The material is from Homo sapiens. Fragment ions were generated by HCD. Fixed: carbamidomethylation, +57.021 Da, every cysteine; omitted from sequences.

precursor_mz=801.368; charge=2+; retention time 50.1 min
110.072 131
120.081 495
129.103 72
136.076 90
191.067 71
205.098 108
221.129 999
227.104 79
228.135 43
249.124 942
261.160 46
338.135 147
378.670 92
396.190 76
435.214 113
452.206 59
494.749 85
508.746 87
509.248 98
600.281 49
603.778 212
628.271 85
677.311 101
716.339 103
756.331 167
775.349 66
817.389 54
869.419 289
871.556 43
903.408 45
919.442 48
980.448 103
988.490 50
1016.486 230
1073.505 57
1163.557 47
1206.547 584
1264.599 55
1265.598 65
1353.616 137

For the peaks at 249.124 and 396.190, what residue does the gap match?
That is a gap of 147.066, so it matches phenylalanine (F) (residue mass 147.068).

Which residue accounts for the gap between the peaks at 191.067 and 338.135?
The difference is 147.068, which corresponds to phenylalanine (F), residue mass 147.068.

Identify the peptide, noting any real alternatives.
TFFPEYTHQLFGD, probability 0.99

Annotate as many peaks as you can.
221.13: a2, 249.12: b2, 1206.55: y10, 120.08: imm F, 603.78: y10^2, 756.33: int PEYTHQ, 338.14: y3, 1353.62: y11, 110.07: imm H, 205.10: int FG, 716.34: y6, 980.45: y8, 677.31: y11^2, 136.08: imm Y, 628.27: int PEYTH, 227.10: int PE, 396.19: b3, 191.07: y2, 1265.60: b10 iso1, 1264.60: b10, 817.39: y7, 261.16: int LF

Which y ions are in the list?
y2, y3, y6, y7, y8, y10 and y11.

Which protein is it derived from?
Histone acetyltransferase type B catalytic subunit (HAT1, O14929), residues 50 to 62.